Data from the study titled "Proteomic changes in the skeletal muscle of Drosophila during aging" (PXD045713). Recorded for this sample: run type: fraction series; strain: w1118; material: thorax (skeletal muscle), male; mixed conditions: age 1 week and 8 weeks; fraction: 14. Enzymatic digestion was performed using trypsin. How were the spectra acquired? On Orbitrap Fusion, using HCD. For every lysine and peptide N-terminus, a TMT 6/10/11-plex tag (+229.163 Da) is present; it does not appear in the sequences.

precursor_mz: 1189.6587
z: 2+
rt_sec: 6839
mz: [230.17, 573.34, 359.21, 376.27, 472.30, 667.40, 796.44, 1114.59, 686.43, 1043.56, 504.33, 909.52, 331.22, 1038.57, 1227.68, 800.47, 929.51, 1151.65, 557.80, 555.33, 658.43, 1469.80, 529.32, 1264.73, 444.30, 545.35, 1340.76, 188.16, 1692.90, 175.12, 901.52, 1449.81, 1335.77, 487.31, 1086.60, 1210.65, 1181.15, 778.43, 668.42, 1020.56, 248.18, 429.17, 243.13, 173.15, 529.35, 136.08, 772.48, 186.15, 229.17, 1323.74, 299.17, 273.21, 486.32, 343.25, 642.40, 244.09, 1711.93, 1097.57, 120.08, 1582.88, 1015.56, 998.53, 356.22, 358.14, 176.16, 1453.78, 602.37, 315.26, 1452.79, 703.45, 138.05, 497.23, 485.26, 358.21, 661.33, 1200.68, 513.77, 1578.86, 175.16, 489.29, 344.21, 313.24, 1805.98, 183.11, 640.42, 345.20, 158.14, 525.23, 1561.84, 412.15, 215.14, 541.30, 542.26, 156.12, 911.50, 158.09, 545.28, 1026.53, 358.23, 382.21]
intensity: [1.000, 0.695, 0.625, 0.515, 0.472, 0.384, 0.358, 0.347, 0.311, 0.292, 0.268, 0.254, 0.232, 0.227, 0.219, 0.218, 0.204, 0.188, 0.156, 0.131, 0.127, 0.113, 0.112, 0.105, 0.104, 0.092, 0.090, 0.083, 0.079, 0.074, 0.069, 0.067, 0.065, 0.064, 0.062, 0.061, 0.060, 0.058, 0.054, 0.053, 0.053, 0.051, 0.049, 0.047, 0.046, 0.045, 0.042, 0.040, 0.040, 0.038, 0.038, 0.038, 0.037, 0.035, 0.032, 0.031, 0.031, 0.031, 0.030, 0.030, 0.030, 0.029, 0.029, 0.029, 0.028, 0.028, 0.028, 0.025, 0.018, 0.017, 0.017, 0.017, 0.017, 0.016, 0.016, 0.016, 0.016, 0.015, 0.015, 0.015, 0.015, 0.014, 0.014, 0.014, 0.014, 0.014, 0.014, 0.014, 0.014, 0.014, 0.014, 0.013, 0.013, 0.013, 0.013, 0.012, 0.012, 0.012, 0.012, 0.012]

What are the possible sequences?
ELTINENALLEIEYQK
Conf.: 90%

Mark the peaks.
ion	m/z
imm Y	136.08
internal LT	215.14
cleaved tag	230.17
internal LE	243.13
internal NE	244.09
internal NAL	299.17
a1	331.22
internal LLE	356.22
internal NEN	358.14
b1	359.21
y1	376.27
internal NENA	429.17
a2	444.30
b2	472.30
internal LEIE	485.26
y2-H2O	486.32
y2-NH3	487.31
y2	504.33
a3	545.35
b3-H2O	555.33
b3	573.34
a4	658.43
y3	667.40
b4-H2O	668.42
b4	686.43
a5	772.48
y4-H2O	778.43
y4	796.44
b5	800.47
a6	901.52
y5	909.52
b6-H2O	911.50
b6	929.51
a7	1015.56
y6-H2O	1020.56
b7-NH3	1026.53
y6	1038.57
b7	1043.56
a8	1086.60
b8-NH3	1097.57
b8	1114.59
y7	1151.65
prec-NH3^2	1181.15
b9-NH3	1210.65
b9	1227.68
y8	1264.73
b10-NH3	1323.74
y9	1335.77
b10	1340.76
y10	1449.81
b11-NH3	1452.79
b11-NH3+i	1453.78
b11	1469.80
y11-NH3	1561.84
y11	1578.86
b12	1582.88
y12	1692.90
b13	1711.93
y13	1805.98

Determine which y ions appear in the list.
y1, y2, y3, y4, y5, y6, y7, y8, y9, y10, y11, y12 and y13.

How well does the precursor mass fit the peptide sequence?
Taking 1189.6646 as the calculated m/z, the error equals -5.0 ppm.